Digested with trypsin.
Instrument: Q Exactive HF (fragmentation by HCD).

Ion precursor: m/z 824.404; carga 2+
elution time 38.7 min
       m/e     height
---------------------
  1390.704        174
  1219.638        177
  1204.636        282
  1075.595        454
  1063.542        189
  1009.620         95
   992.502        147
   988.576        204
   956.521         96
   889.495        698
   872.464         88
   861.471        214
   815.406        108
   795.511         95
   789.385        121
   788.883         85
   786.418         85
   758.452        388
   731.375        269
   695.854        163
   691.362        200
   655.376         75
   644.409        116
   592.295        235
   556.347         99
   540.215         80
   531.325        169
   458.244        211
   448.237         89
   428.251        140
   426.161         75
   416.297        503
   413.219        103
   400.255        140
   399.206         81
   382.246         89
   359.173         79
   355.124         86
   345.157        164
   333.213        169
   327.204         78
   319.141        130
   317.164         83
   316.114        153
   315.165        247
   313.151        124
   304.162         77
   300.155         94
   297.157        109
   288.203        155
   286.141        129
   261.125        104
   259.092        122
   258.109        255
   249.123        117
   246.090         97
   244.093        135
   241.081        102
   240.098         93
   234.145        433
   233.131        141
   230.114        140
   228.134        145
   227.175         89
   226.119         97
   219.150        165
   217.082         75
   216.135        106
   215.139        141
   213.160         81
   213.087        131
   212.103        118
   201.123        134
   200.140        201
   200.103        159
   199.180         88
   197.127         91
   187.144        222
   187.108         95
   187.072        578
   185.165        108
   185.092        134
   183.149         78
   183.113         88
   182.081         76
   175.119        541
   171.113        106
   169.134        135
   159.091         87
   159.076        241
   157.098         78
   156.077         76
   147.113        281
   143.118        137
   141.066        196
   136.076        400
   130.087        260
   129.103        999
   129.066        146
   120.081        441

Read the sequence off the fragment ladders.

From precursor m/z 824.404 and charge 2+, the neutral mass comes to 1646.793 Da.

From the C-terminus, the y series, with water plus one proton (19.018) as its origin:
y1 175.119: +156.101 = R
y2 288.203: +113.084 = L/I
y3 416.297: +128.094 = K
y4 531.325: +115.028 = D
y5 644.409: +113.084 = L/I
y6 758.452: +114.043 = N
y7 889.495: +131.043 = M
y9 1075.595: +186.100 = a gap consistent with S + V
y10 1204.636: +129.041 = E
y ion 1390.704: +186.068 = a gap consistent with W, or A + D, or E + G
Remainder from the last y ion to MH+: 257.10 = a gap consistent with A + W, or E + Q

b ladder (N-terminus first), start = proton (1.007):
b ion 187.072: +186.065 = a gap consistent with W, or A + D, or E + G
b ion 258.109: +71.037 = A

Reading, N- to C-terminus: [186.065]A[186.068]E[186.100]MNLDKLR (unresolved stretches are given as masses). Read L as L or I.

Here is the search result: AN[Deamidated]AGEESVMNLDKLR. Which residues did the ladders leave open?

The gap of 186.065 is AN[Deamidated], calculated 186.064.
The gap of 186.068 is GE, calculated 186.064.
The gap of 186.100 is SV, calculated 186.100.
Calculated mass 1646.793 Da; observed 1646.793 Da.

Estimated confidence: confident
Assignments: 159.076 -> a2, 175.119 -> y1, 187.072 -> b2, 230.114 -> a3, 240.098 -> b3-H2O, 241.081 -> b3-NH3, 244.093 -> internal N[Deamidated]AG, 258.109 -> b3, 288.203 -> y2, 316.114 -> internal GEE, 345.157 -> internal VMN, 359.173 -> internal MNL, 416.297 -> y3, 426.161 -> b5-H2O, 458.244 -> internal VMNL, 531.325 -> y4, 644.409 -> y5, 695.854 -> y12²⁺, 731.375 -> y13²⁺, 758.452 -> y6, 788.883 -> y14²⁺, 789.385 -> y14²⁺ iso1, 815.406 -> precursor-H2O²⁺, 872.464 -> y7-NH3, 889.495 -> y7, 1075.595 -> y9, 1204.636 -> y10, 1390.704 -> y12